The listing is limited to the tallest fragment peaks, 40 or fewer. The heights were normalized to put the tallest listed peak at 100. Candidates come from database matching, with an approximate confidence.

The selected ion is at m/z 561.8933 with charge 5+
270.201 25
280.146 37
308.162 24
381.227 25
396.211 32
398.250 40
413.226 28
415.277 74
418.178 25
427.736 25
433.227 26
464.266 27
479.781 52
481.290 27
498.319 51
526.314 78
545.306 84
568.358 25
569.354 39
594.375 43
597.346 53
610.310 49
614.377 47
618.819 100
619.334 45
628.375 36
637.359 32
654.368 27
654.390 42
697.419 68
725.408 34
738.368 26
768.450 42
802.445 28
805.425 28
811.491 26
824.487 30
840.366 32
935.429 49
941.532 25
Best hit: VAQIRQQIEEATSDYDREKLQER, high
Chemical formula: C117H193N37O43; Calculated monoisotopic mass: 2804.4053 Da; Bond coverage: 6 of 22; Measured neutral mass: 2804.430 Da
Marked peaks:
545.306 → y4
802.445 → y6 +EK
479.781 → y7++ +R
618.819 → y9++ +YD
568.358 → b5
824.487 → b7 +QQ
941.532 → y7-NH3
610.310 → y9-NH3++
398.250 → internal-QIR
413.226 → internal-RQQ
526.314 → internal-QIRQ

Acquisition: Proteolytic enzyme: trypsin.